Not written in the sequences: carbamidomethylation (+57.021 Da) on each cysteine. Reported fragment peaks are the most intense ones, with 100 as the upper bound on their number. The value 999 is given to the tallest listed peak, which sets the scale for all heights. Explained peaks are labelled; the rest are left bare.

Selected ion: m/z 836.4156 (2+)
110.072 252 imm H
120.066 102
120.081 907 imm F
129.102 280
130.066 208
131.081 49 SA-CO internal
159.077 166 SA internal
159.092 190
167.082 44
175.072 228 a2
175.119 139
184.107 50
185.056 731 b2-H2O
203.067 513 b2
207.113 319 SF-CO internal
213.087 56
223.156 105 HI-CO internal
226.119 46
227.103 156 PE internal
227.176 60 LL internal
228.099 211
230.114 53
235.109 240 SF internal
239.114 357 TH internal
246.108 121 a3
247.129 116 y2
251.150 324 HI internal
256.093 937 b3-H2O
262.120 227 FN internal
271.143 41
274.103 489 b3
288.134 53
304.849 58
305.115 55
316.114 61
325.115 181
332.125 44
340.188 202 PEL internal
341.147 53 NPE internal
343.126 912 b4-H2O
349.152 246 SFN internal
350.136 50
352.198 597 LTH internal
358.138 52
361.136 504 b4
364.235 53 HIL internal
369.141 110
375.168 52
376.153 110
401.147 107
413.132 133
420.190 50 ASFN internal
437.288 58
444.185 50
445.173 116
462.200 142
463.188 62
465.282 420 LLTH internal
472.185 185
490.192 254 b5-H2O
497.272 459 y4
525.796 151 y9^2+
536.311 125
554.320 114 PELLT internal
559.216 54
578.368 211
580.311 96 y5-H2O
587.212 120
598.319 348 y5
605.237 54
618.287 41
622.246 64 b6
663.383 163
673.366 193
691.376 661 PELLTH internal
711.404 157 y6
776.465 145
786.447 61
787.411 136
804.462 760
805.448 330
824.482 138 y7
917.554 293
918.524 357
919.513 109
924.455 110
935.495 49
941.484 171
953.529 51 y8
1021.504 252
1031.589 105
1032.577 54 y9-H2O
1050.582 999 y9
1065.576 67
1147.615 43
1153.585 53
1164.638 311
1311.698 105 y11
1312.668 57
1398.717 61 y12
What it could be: {"DSASFNPELLTHILD": "99%"}
Calculated monoisotopic mass: 1670.8152 Da
Precursor error: +0.9 ppm
Backbone bonds with an ion: 10 of 14
Residues the ladder does not order: D1-S2, F5-N6, H12-I13, L14-D15

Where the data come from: Organism of origin: Homo sapiens. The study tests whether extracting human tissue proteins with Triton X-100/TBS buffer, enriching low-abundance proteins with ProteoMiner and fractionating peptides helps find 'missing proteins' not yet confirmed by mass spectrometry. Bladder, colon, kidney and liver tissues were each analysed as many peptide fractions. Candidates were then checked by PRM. Conditions of this sample: material: liver tissue; method: LC-MS/MS, Q Exactive HF. Fragment ions were generated by HCD.